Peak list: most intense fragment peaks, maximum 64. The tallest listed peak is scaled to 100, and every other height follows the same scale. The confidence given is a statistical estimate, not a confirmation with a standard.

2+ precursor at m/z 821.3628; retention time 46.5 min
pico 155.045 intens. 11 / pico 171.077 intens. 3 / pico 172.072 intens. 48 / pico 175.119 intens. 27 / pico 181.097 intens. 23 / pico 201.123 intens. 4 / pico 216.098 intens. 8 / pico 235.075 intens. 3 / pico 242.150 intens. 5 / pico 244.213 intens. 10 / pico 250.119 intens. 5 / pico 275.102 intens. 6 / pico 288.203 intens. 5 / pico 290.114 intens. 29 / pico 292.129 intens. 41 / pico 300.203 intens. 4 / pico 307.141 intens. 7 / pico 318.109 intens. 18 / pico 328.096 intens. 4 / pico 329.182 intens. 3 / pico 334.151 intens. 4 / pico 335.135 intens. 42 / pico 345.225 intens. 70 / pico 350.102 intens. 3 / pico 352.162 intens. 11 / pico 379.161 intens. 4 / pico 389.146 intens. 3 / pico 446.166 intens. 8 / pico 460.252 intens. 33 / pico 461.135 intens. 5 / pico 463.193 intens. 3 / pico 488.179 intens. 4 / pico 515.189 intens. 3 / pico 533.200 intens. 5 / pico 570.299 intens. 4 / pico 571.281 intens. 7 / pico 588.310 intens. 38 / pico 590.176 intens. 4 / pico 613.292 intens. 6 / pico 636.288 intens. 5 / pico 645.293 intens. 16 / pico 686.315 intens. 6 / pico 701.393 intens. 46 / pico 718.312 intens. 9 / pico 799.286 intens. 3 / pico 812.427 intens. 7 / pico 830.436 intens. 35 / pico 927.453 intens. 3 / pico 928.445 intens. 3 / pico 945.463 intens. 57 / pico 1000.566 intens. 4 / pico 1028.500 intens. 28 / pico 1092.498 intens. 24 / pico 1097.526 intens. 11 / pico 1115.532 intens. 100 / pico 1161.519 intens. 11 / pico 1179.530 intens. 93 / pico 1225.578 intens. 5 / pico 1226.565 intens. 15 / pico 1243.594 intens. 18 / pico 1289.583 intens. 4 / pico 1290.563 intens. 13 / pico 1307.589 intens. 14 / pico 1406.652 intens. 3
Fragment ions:
175.119,y1
288.203,y2
345.225,y3
460.252,y4
588.310,y5
701.393,y6
830.436,y7
945.463,y8
1092.498,y9
1179.530,y10
1307.589,y11
172.072,b2
335.135,b3
463.193,b4
570.299,y5-H2O
571.281,y5-NH3
812.427,y7-H2O
927.453,y8-H2O
928.445,y8-NH3
1028.500,y9-CH4SO
1115.532,y10-CH4SO
1161.519,y10-H2O
1243.594,y11-CH4SO
1289.583,y11-H2O
1290.563,y11-NH3
645.293,y11-H2O++
1406.652,y12-CH4SO
155.045,b2-NH3
318.109,b3-NH3
446.166,b4-NH3
533.200,b5-NH3
307.141,a3
216.098,internal QS
235.075,internal SM(+15.99)
242.150,internal LQ
292.129,internal YQ
350.102,internal SM(+15.99)D
379.161,internal YQS
Top candidate: GNYQSM(+15.99)DELQDGLR, 99%
Elemental formula: C66H104N20O27S
Calculated monoisotopic mass: 1640.7100 Da
Share of listed intensity explained: 82%
Protein match: Copine, putative (EHI_192760, C4M916)
Position in protein: 28-41

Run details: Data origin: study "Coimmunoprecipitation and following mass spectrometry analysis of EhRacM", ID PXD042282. The sample was obtained from Entamoeba histolytica HM-1:IMSS. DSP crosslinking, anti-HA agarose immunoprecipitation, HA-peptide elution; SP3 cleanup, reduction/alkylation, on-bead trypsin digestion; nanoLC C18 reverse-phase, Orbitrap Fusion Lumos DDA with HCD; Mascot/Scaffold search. Peptides were generated by digestion with trypsin. Acquisition instrument: Orbitrap Fusion Lumos.